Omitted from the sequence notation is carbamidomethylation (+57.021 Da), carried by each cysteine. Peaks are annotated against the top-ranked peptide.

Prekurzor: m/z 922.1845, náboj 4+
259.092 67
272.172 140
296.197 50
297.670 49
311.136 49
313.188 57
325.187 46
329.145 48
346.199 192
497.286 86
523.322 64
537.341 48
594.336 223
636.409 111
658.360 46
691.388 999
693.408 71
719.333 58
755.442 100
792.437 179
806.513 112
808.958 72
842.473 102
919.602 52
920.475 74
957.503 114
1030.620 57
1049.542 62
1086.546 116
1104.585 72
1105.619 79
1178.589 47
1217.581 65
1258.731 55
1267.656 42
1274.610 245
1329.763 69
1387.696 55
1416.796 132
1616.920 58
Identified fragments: 272.172 y2 +PR, 497.286 y4 +PQ, 594.336 y5 +P, 297.670 y5^2, 691.388 y6 +P, 346.199 y6^2, 792.437 y7 +T, 1049.542 y9 +EQ, 1178.589 y10 +E, 313.188 b3 +VVN, 523.322 b5 +PL, 636.409 b6 +I, 806.513 b8 +GL, 919.602 b9 +L, 259.092 int EE, 325.187 int NPL
Sequence: VVNPLIGLLGEYGGDSDYEEEEEEEQTPPPQPR
ID confidence: 0.90
Competing matches: n/a
Monoisotopic mass: 3684.6955 Da | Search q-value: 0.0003 | Protein match: RNA-binding protein 6 (RBM6, P78332) | Position in protein: 897-929 | Protein's organism: Homo sapiens

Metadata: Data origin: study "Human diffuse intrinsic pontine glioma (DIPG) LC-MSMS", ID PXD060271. The biological material was derived from Homo sapiens. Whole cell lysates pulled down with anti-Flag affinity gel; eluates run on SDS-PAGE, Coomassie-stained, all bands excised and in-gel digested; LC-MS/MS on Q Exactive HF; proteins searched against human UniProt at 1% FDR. Proteolysis: trypsin. Fragmentation: HCD; instrument: Q Exactive HF.